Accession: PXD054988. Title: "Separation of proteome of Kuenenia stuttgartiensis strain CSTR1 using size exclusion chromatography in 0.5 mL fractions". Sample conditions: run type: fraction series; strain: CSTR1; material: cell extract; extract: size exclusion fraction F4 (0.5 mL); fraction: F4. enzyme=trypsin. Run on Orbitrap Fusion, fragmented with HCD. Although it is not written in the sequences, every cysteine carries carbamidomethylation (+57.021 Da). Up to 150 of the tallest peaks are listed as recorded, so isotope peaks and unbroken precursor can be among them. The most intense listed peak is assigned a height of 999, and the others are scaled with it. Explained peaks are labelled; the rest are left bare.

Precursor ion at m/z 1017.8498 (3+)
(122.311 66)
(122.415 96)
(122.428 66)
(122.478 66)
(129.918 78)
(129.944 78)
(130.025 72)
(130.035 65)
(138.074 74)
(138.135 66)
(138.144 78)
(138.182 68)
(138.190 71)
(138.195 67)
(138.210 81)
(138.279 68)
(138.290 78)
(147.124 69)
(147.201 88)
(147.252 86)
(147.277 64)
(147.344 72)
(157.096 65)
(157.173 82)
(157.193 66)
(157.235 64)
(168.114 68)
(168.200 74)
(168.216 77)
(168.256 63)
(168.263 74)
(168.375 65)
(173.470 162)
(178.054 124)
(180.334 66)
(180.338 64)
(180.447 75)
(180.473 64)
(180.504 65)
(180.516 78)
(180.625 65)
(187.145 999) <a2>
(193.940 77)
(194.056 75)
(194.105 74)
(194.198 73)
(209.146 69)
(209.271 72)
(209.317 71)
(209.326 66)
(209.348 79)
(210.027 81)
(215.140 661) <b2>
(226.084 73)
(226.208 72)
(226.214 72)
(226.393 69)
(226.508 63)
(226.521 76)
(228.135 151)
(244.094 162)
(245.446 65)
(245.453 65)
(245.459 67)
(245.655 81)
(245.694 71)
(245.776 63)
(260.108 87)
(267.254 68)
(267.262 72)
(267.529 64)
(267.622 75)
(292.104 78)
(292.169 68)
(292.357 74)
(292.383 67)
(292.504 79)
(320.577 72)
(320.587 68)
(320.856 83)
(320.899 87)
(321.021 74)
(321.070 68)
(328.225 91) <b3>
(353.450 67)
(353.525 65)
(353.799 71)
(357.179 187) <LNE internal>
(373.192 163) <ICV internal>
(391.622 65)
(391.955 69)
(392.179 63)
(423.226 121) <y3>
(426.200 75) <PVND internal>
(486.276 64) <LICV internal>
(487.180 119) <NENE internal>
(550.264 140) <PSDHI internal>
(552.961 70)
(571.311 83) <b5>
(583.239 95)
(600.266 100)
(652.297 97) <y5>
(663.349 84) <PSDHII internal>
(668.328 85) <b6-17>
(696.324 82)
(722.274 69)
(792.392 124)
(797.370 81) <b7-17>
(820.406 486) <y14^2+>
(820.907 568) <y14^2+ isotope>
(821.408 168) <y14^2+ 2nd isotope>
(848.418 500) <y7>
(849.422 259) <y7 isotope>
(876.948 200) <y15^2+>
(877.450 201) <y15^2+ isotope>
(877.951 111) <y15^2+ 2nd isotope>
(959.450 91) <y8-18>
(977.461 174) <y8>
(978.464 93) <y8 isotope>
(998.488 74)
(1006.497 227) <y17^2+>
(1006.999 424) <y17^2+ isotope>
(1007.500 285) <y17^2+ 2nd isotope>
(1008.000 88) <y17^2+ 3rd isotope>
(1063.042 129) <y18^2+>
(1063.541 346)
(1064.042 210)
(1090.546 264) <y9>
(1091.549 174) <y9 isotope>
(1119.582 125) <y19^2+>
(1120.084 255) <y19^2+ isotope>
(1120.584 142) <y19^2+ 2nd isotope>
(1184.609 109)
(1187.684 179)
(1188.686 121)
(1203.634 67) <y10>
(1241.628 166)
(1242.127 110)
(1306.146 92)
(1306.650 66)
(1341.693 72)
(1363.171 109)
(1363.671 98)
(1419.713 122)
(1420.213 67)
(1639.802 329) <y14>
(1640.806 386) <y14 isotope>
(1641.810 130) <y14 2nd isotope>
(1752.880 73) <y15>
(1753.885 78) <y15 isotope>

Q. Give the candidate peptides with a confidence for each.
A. TILNENELICVLPSDHIIEPVNDFEK (0.99)

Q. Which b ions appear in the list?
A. b2, b3 and b5.

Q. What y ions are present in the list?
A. y3, y5, y7, y8, y9, y10, y14, y15, y17, y18 and y19.